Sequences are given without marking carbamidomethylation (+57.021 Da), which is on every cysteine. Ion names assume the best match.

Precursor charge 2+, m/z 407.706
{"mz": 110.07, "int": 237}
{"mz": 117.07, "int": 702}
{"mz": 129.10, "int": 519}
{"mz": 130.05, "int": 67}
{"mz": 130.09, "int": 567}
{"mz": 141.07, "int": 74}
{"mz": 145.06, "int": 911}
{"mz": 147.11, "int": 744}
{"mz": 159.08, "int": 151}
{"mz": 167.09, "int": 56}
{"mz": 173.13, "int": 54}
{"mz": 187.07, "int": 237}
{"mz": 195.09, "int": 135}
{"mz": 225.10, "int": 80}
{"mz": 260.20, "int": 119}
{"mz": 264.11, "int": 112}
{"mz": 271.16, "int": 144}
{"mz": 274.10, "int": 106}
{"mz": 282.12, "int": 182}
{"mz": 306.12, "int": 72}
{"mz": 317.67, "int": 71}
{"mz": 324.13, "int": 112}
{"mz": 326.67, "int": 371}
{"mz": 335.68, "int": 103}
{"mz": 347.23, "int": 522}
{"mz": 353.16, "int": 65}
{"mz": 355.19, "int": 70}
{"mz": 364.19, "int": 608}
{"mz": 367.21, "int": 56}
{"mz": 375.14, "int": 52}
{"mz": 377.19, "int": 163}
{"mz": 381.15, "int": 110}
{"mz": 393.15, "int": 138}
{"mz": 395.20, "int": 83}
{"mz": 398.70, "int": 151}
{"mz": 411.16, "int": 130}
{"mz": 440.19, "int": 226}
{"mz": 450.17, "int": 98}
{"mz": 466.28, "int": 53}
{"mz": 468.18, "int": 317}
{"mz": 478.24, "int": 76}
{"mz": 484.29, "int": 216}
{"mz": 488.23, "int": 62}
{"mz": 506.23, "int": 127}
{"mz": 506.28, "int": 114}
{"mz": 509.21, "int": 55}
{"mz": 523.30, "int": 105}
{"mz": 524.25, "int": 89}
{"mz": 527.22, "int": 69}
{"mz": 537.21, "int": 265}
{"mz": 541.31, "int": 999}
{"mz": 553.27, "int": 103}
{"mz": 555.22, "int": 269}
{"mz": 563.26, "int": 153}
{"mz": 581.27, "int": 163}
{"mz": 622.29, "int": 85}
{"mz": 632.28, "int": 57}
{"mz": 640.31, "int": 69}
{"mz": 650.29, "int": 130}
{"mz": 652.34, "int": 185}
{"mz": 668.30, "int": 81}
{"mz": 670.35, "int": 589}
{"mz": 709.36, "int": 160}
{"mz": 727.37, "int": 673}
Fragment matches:
| m/z | ion |
|---|---|
| 147.11 | y1 +K |
| 260.20 | y2 +I |
| 347.23 | y3 +S |
| 484.29 | y4 +H |
| 541.31 | y5 +G |
| 271.16 | y5^2 |
| 670.35 | y6 +E |
| 335.68 | y6^2 |
| 727.37 | y7 +G |
| 364.19 | y7^2 |
| 145.06 | b2 +SG |
| 274.10 | b3 +E |
| 468.18 | b5 +GH |
| 555.22 | b6 +S |
| 668.30 | b7 +I |
| 129.10 | y1-H2O |
| 130.09 | y1-NH3 |
| 466.28 | y4-H2O |
| 523.30 | y5-H2O |
| 652.34 | y6-H2O |
| 326.67 | y6-H2O^2 |
| 709.36 | y7-H2O |
| 355.19 | y7-H2O^2 |
| 450.17 | b5-H2O |
| 537.21 | b6-H2O |
| 650.29 | b7-H2O |
| 117.07 | a2 |
| 440.19 | a5 |
| 527.22 | a6 |
| 640.31 | a7 |
| 398.70 | prec-H2O^2 |
| 159.08 | GE-CO internal |
| 167.09 | GH-CO internal |
| 187.07 | GE internal |
| 195.09 | GH internal |
| 225.10 | HS internal |
| 264.11 | GHS-H2O internal |
| 282.12 | GHS internal |
| 306.12 | EGH-H2O internal |
| 324.13 | EGH internal |
| 381.15 | GEGH internal |
| 395.20 | GHSI internal |
| 411.16 | EGHS internal |
| 110.07 | H immonium |
Interpretation: SGEGHSIK [secure]
Formula: C33H55N11O13; Matched intensity: 87%; Measured neutral mass: 813.397 Da; Residues whose order the peaks leave open: none

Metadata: Enzyme used for proteolysis: trypsin. Instrument: Orbitrap Exploris 480; fragmentation: HCD.